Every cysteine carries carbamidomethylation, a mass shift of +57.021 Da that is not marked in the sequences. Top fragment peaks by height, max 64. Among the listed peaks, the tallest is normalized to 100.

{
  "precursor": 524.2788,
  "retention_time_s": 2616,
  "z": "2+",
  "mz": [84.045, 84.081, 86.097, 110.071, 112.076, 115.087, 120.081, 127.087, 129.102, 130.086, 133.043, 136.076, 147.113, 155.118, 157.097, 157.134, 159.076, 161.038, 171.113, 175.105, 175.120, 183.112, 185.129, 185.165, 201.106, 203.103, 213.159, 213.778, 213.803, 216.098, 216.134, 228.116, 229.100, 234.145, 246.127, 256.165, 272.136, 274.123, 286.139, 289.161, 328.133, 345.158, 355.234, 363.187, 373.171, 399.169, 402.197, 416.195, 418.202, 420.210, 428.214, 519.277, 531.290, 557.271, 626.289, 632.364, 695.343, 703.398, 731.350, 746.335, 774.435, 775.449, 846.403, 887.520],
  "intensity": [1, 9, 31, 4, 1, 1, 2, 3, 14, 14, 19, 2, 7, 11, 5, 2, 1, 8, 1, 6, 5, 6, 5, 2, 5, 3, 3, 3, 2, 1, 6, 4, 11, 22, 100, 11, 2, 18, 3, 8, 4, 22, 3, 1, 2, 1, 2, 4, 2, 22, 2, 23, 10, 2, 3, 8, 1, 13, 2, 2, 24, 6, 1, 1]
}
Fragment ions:
immonium E-H2O: 84.05
immonium K-NH3: 84.08
immonium L/I: 86.10
y1-H2O: 129.10
y1-NH3: 130.09
a1: 133.04
y1: 147.11
int. VG: 157.10
int. LA-CO: 157.13
int. LA: 185.13
int. IV-CO: 185.17
int. IV: 213.16
y2-H2O: 216.13
y2: 234.15
a2: 246.13
int. LAA: 256.17
b2: 274.12
int. VGE: 286.14
b3: 345.16
int. AAIV: 355.23
y3: 363.19
int. VGES: 373.17
y4-H2O: 402.20
b4: 416.20
y4: 420.21
y5: 519.28
y6: 632.36
y7: 703.40
y8: 774.44
y9: 887.52
Suggested sequence: CLAAIVGESK
Probability: 99%
Other candidates: none close
Mods: only the fixed ones | Elemental formula: C44H78N12O15S | Calculated monoisotopic mass: 1046.5430 Da | Matched intensity: 76% | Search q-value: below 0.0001

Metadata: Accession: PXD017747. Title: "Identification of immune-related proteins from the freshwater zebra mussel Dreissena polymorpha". Derived from Dreissena polymorpha. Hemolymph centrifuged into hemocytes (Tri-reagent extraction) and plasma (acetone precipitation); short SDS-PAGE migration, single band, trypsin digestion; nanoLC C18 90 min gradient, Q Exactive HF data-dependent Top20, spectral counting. The proteins underwent trypsin digestion. For these measurements the instrument was Q Exactive HF.